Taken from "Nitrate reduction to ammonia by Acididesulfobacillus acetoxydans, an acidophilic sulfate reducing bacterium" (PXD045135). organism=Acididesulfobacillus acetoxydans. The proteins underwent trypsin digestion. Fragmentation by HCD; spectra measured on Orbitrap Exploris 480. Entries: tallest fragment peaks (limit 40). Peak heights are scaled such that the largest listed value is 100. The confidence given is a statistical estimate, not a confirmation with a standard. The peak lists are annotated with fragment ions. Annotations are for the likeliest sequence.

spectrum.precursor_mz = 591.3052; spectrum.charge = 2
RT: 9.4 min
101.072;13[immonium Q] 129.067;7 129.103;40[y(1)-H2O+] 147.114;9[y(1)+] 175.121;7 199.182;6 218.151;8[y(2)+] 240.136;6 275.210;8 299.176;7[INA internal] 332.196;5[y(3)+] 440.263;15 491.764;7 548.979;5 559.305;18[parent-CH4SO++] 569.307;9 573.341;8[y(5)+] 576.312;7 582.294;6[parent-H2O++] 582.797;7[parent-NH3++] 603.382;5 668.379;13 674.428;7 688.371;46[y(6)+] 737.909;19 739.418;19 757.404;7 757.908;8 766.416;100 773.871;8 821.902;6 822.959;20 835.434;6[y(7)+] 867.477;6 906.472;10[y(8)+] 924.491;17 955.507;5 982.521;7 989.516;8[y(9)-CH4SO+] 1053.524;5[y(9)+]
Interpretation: KM[Oxidation]AFDQINAK
P(correct): 0.99
Modifications: oxidation on M2
Backbone bonds with an ion: 8 of 9
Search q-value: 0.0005
Species: Acididesulfobacillus acetoxydans
Measured neutral mass: 1180.596 Da
Order taken from the database: Q6-I7